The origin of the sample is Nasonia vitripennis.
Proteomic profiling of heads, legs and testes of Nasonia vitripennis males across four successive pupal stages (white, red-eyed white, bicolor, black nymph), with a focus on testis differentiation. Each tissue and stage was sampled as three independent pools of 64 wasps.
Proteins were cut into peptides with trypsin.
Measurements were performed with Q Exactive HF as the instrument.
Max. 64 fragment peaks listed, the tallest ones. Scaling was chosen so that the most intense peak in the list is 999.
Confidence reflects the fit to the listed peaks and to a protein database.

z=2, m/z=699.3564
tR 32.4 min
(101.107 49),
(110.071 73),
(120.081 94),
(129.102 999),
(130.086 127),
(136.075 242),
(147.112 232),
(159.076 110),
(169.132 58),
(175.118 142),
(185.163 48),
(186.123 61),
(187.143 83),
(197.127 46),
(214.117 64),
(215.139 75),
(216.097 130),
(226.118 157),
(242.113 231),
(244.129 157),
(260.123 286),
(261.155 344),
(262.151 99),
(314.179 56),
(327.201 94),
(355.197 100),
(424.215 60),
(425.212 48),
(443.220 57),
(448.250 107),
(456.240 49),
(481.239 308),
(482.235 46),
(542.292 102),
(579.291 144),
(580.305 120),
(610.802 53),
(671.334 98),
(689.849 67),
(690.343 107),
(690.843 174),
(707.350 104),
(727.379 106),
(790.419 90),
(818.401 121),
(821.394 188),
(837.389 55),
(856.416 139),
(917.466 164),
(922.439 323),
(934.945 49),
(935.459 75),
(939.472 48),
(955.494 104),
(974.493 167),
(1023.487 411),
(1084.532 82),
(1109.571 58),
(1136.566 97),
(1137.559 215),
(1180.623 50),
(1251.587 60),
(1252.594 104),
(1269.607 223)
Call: KGQEVEFVGYNK - 0.99
Modified residues: none; Chemical formula: C63H96N16O20; Monoisotopic mass: 1396.6987 Da; Precursor error: -0.3 ppm; Matched intensity: 56%; Bonds covered: 11 of 11; Protein: Elongation factor Tu (100121273, A0A7M7H1V9)
Annotated peaks: 129.102 -> y1-H2O | 261.155 -> y2 | 481.239 -> y4 | 136.075 -> Y immonium | 147.112 -> y1 | 1269.607 -> y11 | 1137.559 -> b10 | 690.843 -> parent-NH3^2+ | 974.493 -> b9 | 917.466 -> b8 | 244.129 -> y2-NH3 | 856.416 -> y7 | 130.086 -> y1-NH3 | 818.401 -> b7 | 580.305 -> y5 | 690.343 -> parent-H2O^2+ | 727.379 -> y6 | 955.494 -> y8 | 1252.594 -> y11-NH3 | 542.292 -> b5 | 671.334 -> b6 | 120.081 -> F immonium | 1084.532 -> y9 | 186.123 -> b2 | 1251.587 -> b11 | 424.215 -> y3 | 443.220 -> b4 | 314.179 -> b3 | 101.107 -> a1 | 425.212 -> b4-H2O
Probably mixed in: TGTLTTNQMSVSR [z=2] - 159.076 -> b2 | 175.118 -> y1 | 260.123 -> b3 | 262.151 -> y2 | 448.250 -> y4 | 579.291 -> y5 | 707.350 -> y6 | 821.394 -> y7 | 922.439 -> y8 | 1023.487 -> y9 | 1136.566 -> y10